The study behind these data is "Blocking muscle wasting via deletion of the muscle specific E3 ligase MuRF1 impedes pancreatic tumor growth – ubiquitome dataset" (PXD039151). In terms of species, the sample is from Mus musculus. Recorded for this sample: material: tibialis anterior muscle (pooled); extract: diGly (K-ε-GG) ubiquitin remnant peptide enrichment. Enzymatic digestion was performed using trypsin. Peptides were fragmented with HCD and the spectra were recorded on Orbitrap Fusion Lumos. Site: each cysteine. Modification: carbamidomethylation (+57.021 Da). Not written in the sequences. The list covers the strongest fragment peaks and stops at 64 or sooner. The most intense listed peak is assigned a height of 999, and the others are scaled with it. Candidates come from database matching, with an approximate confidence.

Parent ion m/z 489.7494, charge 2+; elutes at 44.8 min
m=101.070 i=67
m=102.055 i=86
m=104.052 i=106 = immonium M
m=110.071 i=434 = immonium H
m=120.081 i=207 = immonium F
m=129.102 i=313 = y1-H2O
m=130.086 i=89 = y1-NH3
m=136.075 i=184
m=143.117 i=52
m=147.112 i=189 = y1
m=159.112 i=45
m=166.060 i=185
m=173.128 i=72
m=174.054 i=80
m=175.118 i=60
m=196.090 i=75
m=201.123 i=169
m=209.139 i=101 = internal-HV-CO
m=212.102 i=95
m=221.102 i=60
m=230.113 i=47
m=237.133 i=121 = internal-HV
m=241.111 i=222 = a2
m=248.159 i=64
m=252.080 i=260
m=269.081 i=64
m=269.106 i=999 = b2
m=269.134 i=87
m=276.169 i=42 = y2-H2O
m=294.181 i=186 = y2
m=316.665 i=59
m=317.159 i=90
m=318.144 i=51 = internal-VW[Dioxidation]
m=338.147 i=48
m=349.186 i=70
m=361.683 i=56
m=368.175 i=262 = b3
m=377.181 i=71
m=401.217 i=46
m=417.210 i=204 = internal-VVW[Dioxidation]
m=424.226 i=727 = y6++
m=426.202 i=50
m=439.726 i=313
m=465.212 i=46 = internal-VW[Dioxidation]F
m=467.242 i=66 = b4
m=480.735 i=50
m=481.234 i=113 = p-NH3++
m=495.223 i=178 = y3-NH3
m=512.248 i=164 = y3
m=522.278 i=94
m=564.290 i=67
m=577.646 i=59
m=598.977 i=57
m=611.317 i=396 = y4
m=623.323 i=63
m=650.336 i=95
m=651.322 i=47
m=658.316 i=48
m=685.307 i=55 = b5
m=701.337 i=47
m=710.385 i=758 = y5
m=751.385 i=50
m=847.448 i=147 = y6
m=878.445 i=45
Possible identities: {"MHVVW[Dioxidation]FK": "very likely"}
Modifications: dioxidation on W5
Chemical formula: C47H67N11O10S
Calculated monoisotopic mass: 977.4793 Da
From protein: Titin (Ttn, A2ASS6)
Position in protein: 13391-13397
Protein's organism: Mus musculus